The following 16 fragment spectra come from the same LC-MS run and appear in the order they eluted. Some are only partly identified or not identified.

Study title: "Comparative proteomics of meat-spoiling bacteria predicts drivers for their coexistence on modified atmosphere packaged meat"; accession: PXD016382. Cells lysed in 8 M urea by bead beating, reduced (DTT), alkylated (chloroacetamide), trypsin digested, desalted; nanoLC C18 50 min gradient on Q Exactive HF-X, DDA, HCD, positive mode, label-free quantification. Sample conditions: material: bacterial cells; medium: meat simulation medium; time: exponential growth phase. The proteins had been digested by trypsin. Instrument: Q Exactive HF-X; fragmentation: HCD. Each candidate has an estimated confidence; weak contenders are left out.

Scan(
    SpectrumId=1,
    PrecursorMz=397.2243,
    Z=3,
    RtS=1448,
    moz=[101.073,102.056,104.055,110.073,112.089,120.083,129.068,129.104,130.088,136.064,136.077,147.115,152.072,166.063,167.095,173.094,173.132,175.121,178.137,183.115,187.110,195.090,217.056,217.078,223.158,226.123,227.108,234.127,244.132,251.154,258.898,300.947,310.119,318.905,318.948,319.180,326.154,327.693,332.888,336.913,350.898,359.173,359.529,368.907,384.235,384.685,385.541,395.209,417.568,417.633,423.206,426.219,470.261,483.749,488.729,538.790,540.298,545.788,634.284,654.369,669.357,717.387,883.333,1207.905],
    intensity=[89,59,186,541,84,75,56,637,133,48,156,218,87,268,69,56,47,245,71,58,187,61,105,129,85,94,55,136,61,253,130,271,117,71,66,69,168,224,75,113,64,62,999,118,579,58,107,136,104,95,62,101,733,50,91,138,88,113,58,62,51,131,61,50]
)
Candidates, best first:
1) IHGDIPPRER: 99%
Formula: C51H84N18O15
Explained intensity: 45%
Bonds covered: 5 of 9
Matched peaks: 102.06 (imm(E)), 110.07 (imm(H)), 112.09 (imm(R-17)), 175.12 (y1), 223.16 (a2), 251.15 (b2), 310.12 (int HGD), 319.18 (y5-17^2), 327.69 (y5^2), 359.53 (y9^3), 384.24 (y6^2), 395.21 (a4), 423.21 (b4), 470.26 (y8^2), 538.79 (y9^2), 540.30 (y4-17)

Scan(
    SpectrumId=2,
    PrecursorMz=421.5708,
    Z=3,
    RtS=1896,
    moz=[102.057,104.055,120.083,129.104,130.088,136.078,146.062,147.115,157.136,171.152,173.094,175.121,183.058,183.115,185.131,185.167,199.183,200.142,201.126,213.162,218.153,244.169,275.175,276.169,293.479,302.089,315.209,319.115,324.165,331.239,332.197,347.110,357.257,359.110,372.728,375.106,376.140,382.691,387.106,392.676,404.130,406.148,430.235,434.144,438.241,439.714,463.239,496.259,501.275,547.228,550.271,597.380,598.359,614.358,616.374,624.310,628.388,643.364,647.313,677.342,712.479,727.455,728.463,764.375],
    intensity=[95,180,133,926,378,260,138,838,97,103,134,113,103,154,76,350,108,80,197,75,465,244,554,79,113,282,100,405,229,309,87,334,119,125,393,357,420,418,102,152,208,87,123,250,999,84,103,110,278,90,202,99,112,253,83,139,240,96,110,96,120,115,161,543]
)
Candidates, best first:
1) KVTISSPSMANK: 85%
2) KVTISSPSMNAK: 5%
Formula: C53H95N15O18S
Explained intensity: 22%
Bonds covered: 5 of 11
Matched peaks (first sequence): 104.06 (imm(M)), 129.10 (y1-18), 130.09 (y1-17), 147.12 (y1), 324.17 (y6^2), 332.20 (y3), 463.24 (y4), 550.27 (y5), 598.36 (b6-18), 616.37 (b6)

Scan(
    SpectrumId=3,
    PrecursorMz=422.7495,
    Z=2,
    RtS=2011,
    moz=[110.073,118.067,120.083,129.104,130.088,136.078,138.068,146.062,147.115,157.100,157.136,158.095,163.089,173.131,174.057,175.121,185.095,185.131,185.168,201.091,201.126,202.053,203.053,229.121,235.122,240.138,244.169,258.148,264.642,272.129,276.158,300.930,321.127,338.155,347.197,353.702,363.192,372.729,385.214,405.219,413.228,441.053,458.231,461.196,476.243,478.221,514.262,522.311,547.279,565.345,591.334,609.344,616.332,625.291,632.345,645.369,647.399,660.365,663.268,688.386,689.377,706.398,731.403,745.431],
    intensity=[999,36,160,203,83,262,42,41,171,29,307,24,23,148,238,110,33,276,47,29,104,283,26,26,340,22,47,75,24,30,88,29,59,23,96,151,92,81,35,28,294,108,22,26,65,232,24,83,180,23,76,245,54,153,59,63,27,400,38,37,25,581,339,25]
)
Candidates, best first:
1) IALAEAEK: 99%
Formula: C37H65N9O13
Explained intensity: 29%
Bonds covered: 7 of 7
Matched peaks: 129.10 (y1-18), 130.09 (y1-17), 147.12 (y1), 157.14 (a2), 185.13 (b2), 258.15 (y2-18), 272.13 (int AEA), 276.16 (y2), 347.20 (y3), 385.21 (int ALAE), 458.23 (y4-18), 476.24 (y4), 547.28 (y5), 660.37 (y6), 731.40 (y7)

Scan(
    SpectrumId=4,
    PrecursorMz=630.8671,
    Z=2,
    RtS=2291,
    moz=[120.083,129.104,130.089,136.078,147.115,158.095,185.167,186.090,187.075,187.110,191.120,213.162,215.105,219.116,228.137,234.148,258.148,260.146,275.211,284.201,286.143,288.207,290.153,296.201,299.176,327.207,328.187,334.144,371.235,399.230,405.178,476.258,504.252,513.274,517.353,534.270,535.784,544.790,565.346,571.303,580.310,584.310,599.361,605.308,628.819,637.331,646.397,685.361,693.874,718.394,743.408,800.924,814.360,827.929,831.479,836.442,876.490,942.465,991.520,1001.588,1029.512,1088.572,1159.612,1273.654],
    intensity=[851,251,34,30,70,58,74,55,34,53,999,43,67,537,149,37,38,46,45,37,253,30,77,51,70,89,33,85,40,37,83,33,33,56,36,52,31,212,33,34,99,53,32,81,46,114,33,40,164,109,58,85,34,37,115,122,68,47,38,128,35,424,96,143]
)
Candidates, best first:
1) MKGIILAGGSGTR: 90%
Formula: C53H97N17O16S
Explained intensity: 9%
Bonds covered: 6 of 12
Matched peaks: 158.10 (y1-17), 260.15 (b2), 534.27 (y6), 565.35 (y12^2), 605.31 (y7), 718.39 (y8), 831.48 (y9), 1001.59 (y11)

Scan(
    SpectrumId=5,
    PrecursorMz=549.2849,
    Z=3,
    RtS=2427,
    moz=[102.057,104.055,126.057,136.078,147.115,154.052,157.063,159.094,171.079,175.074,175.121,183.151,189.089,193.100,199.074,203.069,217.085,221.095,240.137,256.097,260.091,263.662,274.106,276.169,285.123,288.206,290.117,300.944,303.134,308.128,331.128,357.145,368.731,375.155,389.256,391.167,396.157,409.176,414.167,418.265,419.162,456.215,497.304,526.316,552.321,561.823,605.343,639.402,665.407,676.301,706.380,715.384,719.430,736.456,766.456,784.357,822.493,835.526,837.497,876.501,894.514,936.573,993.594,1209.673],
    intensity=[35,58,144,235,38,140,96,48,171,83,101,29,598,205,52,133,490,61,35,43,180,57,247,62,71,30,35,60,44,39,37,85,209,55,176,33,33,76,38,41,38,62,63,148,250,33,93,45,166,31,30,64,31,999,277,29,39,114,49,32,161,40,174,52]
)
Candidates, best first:
1) SEGYSEGTVPLHTLR: 99%
Formula: C71H112N20O25
Explained intensity: 62%
Bonds covered: 13 of 14
Matched peaks: 102.06 (imm(E)), 136.08 (imm(Y)), 175.12 (y1), 189.09 (a2), 193.10 (int GY-28), 199.07 (b2-18), 217.09 (b2), 221.10 (int GY), 256.10 (b3-18), 263.66 (y4^2), 274.11 (b3), 288.21 (y2), 290.12 (int GYS-18), 308.13 (int GYS), 368.73 (y6^2), 375.16 (int SEGT), 389.26 (y3), 418.27 (y7^2), 419.16 (b4-18), 497.30 (y9^2), 526.32 (y4), 561.82 (y10^2), 605.34 (y11^2), 639.40 (y5), 706.38 (y13-18^2), 715.38 (y13^2), 719.43 (y6-17), 736.46 (y6), 835.53 (y7), 936.57 (y8), 993.59 (y9), 1209.67 (y11)

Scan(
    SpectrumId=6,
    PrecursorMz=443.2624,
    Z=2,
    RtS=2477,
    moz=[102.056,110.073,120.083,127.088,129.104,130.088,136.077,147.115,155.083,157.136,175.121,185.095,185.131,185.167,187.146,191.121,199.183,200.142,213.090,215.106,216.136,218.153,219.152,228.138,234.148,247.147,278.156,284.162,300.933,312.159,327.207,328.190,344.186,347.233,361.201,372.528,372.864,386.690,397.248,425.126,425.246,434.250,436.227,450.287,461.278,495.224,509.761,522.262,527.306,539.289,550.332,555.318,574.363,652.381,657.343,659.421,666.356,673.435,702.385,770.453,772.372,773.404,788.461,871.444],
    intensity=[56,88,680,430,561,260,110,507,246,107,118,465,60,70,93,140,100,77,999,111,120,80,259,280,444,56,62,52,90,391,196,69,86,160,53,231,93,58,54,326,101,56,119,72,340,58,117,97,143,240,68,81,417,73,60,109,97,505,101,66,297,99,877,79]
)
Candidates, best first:
1) DPVLSNLK: 80%
2) PDVLSNLK: 10%
Matched peaks (first sequence): 129.10 (y1-18), 130.09 (y1-17), 147.12 (y1), 185.10 (a2), 213.09 (b2), 284.16 (a3), 312.16 (b3), 397.25 (a4), 425.25 (b4), 461.28 (y4), 574.36 (y5), 673.44 (y6)

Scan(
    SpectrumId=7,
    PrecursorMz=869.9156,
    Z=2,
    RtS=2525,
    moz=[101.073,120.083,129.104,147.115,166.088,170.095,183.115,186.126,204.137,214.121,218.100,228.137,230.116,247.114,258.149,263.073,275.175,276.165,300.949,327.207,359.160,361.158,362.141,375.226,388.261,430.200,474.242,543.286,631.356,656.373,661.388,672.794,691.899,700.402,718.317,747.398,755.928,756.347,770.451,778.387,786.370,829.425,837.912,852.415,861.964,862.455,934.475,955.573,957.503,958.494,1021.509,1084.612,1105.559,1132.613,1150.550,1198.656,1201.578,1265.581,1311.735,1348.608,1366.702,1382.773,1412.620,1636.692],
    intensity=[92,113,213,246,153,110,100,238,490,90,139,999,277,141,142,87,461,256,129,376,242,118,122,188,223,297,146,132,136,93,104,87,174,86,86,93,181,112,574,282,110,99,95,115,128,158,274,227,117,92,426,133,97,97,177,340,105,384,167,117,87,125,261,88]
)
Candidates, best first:
1) INVM[+15.9949]DESGVM[+15.9949]NELAGK: 99%
Formula: C70H119N19O28S2
Explained intensity: 52%
Bonds covered: 12 of 15
Matched peaks: 129.10 (y1-18), 147.12 (y1), 186.13 (y2-18), 204.14 (y2), 214.12 (int NV), 228.14 (b2), 247.11 (int VM[+15.9949]), 258.15 (y3-17), 263.07 (int M[+15.9949]D), 275.18 (y3), 327.21 (b3), 361.16 (int NVM[+15.9949]), 362.14 (int VM[+15.9949]D), 388.26 (y4), 474.24 (b4), 631.36 (y6), 718.32 (b6), 756.35 (y14^2), 778.39 (y7), 837.91 (parent-64^2), 934.48 (y9), 1021.51 (y10), 1150.55 (y11), 1201.58 (y12-64), 1265.58 (y12), 1412.62 (y13)

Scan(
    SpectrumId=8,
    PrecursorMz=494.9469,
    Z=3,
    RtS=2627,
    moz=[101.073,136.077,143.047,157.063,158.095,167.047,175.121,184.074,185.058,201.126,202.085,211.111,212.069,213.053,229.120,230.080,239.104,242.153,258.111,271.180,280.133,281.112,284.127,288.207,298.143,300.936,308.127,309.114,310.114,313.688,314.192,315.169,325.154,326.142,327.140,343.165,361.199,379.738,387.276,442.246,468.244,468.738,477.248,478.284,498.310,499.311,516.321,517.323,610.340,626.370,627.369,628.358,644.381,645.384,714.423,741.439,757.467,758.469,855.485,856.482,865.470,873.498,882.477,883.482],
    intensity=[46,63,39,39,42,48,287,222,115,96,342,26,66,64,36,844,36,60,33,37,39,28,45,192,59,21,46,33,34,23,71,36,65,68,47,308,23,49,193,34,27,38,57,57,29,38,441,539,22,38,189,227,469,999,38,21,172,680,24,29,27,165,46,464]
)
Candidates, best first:
1) HQLVYQSPELLR: 80%
Matched peaks: 101.07 (imm(Q)), 136.08 (imm(Y)), 158.10 (y1-17), 175.12 (y1), 271.18 (y2-17), 288.21 (y2), 361.20 (b3-18), 468.24 (b8-18^2), 468.74 (b8-17^2), 477.25 (b8^2), 478.28 (b4), 714.42 (y6)
Likely also present: NDLQEVLR (2+), giving 230.08 (b2), 343.17 (b3), 387.28 (y3), 516.32 (y4), 644.38 (y5), 757.47 (y6)

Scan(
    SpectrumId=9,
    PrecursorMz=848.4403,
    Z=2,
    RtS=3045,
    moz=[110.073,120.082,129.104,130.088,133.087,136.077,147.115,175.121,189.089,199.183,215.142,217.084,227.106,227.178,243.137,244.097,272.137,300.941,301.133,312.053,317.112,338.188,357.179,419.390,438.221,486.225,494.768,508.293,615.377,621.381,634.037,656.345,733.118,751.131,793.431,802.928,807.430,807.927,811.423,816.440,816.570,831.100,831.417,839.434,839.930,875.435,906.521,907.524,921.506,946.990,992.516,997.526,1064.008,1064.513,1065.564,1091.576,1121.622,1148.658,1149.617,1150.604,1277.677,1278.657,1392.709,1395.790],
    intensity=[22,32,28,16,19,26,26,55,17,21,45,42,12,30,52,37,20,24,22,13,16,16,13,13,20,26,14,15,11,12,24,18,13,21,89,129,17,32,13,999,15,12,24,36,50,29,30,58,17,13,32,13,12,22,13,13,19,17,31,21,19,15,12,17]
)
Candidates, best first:
1) M[+15.9949]RDENLSSLFVVNR: 90%
Formula: C71H118N22O24S
Explained intensity: 10%
Bonds covered: 5 of 13
Matched peaks: 120.08 (imm(F)), 175.12 (y1), 272.14 (y2-17), 839.43 (parent-18^2), 839.93 (parent-17^2), 921.51 (y8), 1148.66 (y10), 1277.68 (y11), 1392.71 (y12)

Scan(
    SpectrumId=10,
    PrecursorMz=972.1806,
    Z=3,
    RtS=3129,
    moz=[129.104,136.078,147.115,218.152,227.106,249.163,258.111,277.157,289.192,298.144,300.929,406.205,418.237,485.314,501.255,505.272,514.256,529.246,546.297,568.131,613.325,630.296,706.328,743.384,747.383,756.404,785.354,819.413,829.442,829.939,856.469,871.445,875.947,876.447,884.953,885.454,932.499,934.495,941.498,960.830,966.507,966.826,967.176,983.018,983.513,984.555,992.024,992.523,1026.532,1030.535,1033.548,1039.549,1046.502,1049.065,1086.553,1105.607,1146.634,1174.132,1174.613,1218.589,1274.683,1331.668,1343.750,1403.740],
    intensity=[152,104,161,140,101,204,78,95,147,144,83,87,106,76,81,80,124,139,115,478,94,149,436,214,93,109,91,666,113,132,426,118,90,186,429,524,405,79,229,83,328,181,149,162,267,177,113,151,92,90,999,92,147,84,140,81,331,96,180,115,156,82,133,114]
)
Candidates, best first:
1) YIDHTLLKPEATEEQITILC[+57.0215]QEAAK: 99%
Formula: C128H208N32O43S
Explained intensity: 72%
Bonds covered: 18 of 24
Matched peaks: 129.10 (y1-18), 136.08 (imm(Y)), 147.12 (y1), 218.15 (y2), 227.11 (int PE), 249.16 (a2), 258.11 (int EQ), 277.16 (b2), 289.19 (y3), 298.14 (int PEA), 418.24 (y4), 501.26 (a4), 529.25 (b4), 546.30 (y5), 630.30 (b5), 706.33 (y6), 743.38 (b6), 756.40 (b13^2), 819.41 (y7), 856.47 (b7), 875.95 (b15-18^2), 876.45 (b15-17^2), 884.95 (b15^2), 885.45 (b15^2 M+1), 932.50 (y8), 941.50 (b16^2), 966.51 (parent-17^3), 983.02 (b17-18^2), 983.51 (b17-17^2), 984.56 (b8), 992.02 (b17^2), 992.52 (b17^2 M+1), 1033.55 (y9), 1039.55 (b18-18^2), 1146.63 (y10), 1274.68 (y11), 1403.74 (y12)

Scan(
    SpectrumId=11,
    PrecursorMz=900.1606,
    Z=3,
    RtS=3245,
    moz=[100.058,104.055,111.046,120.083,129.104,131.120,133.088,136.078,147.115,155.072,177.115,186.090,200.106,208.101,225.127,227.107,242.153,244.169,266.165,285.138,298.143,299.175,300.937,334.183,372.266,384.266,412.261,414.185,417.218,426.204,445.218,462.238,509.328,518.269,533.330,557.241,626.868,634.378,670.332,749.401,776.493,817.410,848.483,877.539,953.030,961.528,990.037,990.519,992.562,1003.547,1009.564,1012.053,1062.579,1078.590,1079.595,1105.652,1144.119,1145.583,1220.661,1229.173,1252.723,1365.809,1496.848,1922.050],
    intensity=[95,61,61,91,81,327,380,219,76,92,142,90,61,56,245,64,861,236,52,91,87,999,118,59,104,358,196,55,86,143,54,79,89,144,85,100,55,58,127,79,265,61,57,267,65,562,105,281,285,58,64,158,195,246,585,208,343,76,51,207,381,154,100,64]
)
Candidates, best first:
1) IQGIYTTPEAQMIFIDTPGIHKPK: 99%
Formula: C124H196N30O35S
Explained intensity: 70%
Bonds covered: 18 of 23
Matched peaks: 104.06 (imm(M)), 120.08 (imm(F)), 129.10 (y1-18), 136.08 (imm(Y)), 147.12 (y1), 186.09 (int QG), 200.11 (int AQ), 225.13 (b2-17), 227.11 (int PE), 242.15 (b2), 244.17 (y2), 266.17 (int HK), 298.14 (int PEA), 299.18 (b3), 334.18 (int GIY), 372.27 (y3), 384.27 (a4), 412.26 (b4), 426.20 (int PEAQ), 462.24 (int QGIY), 509.33 (y4), 533.33 (int PGIHK), 626.87 (y11^2), 670.33 (int PEAQMI), 776.49 (y7), 848.48 (y15^2), 877.54 (y8), 961.53 (y17^2), 992.56 (y9), 1003.55 (y18-17^2), 1012.05 (y18^2), 1062.58 (y19^2), 1105.65 (y10), 1144.12 (y20^2), 1220.66 (y22-17^2), 1229.17 (y22^2), 1252.72 (y11), 1365.81 (y12), 1496.85 (y13), 1922.05 (y17)

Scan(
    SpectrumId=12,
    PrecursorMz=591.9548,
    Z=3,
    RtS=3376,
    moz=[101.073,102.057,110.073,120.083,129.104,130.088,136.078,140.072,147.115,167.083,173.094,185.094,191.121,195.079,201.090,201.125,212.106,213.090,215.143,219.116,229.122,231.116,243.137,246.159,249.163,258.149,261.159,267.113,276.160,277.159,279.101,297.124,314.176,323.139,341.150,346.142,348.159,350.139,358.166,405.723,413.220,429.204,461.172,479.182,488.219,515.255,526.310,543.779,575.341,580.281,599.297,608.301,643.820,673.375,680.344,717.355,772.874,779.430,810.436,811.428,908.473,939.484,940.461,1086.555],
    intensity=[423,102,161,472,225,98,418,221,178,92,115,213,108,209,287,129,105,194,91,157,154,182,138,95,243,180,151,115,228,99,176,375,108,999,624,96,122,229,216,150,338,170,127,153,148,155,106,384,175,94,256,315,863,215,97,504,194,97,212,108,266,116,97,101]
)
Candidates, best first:
1) [-17.0265]-QTQFAEFEHFIHEK: 99%
Formula: C83H112N20O24
Explained intensity: 65%
Bonds covered: 12 of 13
Matched peaks: 101.07 (imm(Q)), 102.06 (imm(E)), 110.07 (imm(H)), 120.08 (imm(F)), 129.10 (y1-18), 130.09 (y1-17), 147.12 (y1), 173.09 (int AE-28), 185.09 (a2), 191.12 (int FA-28), 195.08 (b2-18), 201.09 (int AE), 213.09 (b2), 219.12 (int FA), 258.15 (y2-18), 267.11 (int EH), 276.16 (y2), 323.14 (b3-18), 341.15 (b3), 348.16 (int FAE), 405.72 (y6^2), 413.22 (y3), 488.22 (b4), 526.31 (y4), 543.78 (y8^2), 599.30 (y9-18^2), 608.30 (y9^2), 643.82 (y10^2), 673.38 (y5), 717.36 (y11^2), 772.87 (y12-17^2), 810.44 (y6), 939.48 (y7), 1086.56 (y8)

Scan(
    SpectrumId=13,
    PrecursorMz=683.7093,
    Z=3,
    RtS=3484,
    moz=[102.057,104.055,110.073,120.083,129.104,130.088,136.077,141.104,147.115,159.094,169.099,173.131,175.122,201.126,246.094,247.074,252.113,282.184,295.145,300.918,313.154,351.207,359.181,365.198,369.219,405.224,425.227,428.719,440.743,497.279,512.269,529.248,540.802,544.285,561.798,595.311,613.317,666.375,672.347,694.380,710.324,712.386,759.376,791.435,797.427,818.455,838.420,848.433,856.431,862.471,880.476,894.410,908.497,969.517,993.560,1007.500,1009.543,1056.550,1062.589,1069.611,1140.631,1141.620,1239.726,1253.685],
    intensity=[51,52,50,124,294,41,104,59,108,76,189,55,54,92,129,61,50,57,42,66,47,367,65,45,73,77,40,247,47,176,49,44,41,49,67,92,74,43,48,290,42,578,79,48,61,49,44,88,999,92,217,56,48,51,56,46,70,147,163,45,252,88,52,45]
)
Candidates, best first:
1) HNLFTVPAISIPSQSFYK: 99%
Formula: C97H145N23O26
Explained intensity: 69%
Bonds covered: 14 of 17
Matched peaks: 110.07 (imm(H)), 120.08 (imm(F)), 129.10 (y1-18), 130.09 (y1-17), 136.08 (imm(Y)), 141.10 (int PA-28), 147.12 (y1), 169.10 (int PA), 173.13 (int TV-28), 201.13 (int TV), 252.11 (b2), 282.18 (int PAI), 295.15 (int PSQ-18), 313.15 (int PSQ), 365.20 (b3), 369.22 (int TVPA), 405.22 (b7^2), 428.72 (y7^2), 440.74 (b8^2), 512.27 (b4), 540.80 (b10^2), 544.29 (y4), 595.31 (b5-18), 613.32 (b5), 672.35 (y5), 694.38 (b6-18), 710.32 (int PSQSFY), 712.39 (b6), 759.38 (y6), 791.44 (b7-18), 838.42 (y7-18), 856.43 (y7), 862.47 (b8-18), 880.48 (b8), 969.52 (y8), 993.56 (b9), 1056.55 (y9), 1062.59 (b10-18)

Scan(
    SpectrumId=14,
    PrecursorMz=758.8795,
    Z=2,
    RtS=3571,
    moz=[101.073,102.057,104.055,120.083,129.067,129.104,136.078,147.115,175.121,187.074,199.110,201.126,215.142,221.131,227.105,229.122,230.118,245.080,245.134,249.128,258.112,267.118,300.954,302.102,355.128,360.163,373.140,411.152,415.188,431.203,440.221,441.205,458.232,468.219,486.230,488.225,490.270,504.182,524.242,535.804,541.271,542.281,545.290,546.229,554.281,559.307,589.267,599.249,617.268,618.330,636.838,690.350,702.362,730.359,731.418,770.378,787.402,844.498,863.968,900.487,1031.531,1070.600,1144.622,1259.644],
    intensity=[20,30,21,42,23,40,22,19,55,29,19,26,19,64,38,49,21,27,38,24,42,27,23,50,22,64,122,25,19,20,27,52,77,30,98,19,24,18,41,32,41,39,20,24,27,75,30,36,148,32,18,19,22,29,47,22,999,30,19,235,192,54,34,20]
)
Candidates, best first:
1) AGEDLMIPMPTWR: 99%
Formula: C67H105N17O19S2
Explained intensity: 74%
Bonds covered: 9 of 12
Matched peaks: 101.07 (a2), 102.06 (imm(E)), 104.06 (imm(M)), 129.07 (b2), 175.12 (y1), 187.07 (int GE), 199.11 (int PT), 201.13 (int DL-28), 229.12 (int DL), 230.12 (a3), 245.08 (int ED), 245.13 (int LM), 258.11 (b3), 302.10 (int GED), 355.13 (b4-18), 360.16 (int DLM), 373.14 (b4), 415.19 (int GEDL), 458.23 (a5), 468.22 (b5-18), 486.23 (b5), 542.28 (y4-17), 559.31 (y4), 617.27 (b6), 690.35 (y5), 702.36 (a7), 730.36 (b7), 770.38 (y6-17), 787.40 (y6), 900.49 (y7), 1031.53 (y8), 1144.62 (y9), 1259.64 (y10)

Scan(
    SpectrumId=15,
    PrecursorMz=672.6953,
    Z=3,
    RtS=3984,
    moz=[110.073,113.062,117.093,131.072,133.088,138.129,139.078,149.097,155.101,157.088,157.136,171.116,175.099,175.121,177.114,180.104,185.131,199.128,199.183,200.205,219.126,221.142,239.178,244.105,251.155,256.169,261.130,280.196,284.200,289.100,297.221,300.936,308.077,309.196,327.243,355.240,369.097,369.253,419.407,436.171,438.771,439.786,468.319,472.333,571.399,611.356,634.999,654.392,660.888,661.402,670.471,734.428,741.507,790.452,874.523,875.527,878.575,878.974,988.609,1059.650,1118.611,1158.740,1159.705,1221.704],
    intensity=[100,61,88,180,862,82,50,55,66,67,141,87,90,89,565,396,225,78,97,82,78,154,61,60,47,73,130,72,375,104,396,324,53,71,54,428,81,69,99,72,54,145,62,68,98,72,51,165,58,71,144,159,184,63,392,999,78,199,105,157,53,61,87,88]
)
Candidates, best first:
1) IM[+15.9949]C[+57.0215]QFVDDIHAVVALLR: 90%
Formula: C89H146N24O25S2
Explained intensity: 15%
Bonds covered: 11 of 16
Matched peaks: 110.07 (imm(H)), 175.12 (y1), 261.13 (b2), 439.79 (y8^2), 472.33 (y4), 571.40 (y5), 611.36 (y11^2), 635.00 (y16^3), 660.89 (y12^2), 670.47 (y6), 734.43 (y13^2), 741.51 (y7), 878.58 (y8), 1221.70 (y11)

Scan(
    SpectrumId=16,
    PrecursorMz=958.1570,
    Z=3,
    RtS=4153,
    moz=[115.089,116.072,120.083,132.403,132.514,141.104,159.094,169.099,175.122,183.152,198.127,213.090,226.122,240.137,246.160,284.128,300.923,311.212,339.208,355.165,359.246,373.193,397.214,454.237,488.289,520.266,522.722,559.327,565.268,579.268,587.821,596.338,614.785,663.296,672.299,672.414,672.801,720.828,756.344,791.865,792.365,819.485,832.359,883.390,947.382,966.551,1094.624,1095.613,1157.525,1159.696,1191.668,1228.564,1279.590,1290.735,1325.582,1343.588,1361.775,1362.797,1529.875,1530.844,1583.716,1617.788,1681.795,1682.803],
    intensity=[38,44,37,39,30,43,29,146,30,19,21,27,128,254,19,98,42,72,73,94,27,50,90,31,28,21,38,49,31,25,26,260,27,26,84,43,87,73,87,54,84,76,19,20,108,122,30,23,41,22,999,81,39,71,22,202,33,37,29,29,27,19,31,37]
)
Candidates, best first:
1) FVWHM[+15.9949]DDPLADPAAVPQFFLAEIAR: 99%
Formula: C135H194N32O36S
Explained intensity: 90%
Bonds covered: 19 of 24
Matched peaks: 120.08 (imm(F)), 141.10 (int PA-28), 159.09 (imm(W)), 169.10 (int PA), 175.12 (y1), 198.13 (int PQ-28), 213.09 (int DP), 226.12 (int PQ), 240.14 (int PAA), 246.16 (y2), 284.13 (int ADP), 339.21 (int PAAV), 355.17 (int ADPA), 359.25 (y3), 373.19 (int PQF), 397.21 (int DPLA), 488.29 (y4), 520.27 (int PQFF), 522.72 (b8^2), 559.33 (y5), 579.27 (b9^2), 587.82 (y10-17^2), 596.34 (y10^2), 614.79 (b10^2), 663.30 (b11-18^2), 672.30 (b11^2), 672.41 (y6), 672.80 (b11^2 M+1), 720.83 (b12^2), 756.34 (b13^2), 791.87 (b14^2), 792.37 (b14^2 M+1), 819.49 (y7), 832.36 (b6), 883.39 (b7-64), 947.38 (b7), 966.55 (y8), 1094.62 (y9), 1157.53 (b9), 1191.67 (y10), 1228.56 (b10), 1279.59 (b11-64), 1290.74 (y11), 1325.58 (b11-18), 1343.59 (b11), 1361.78 (y12), 1529.88 (y14), 1617.79 (b15-64), 1681.80 (b15), 1682.80 (b15 M+1)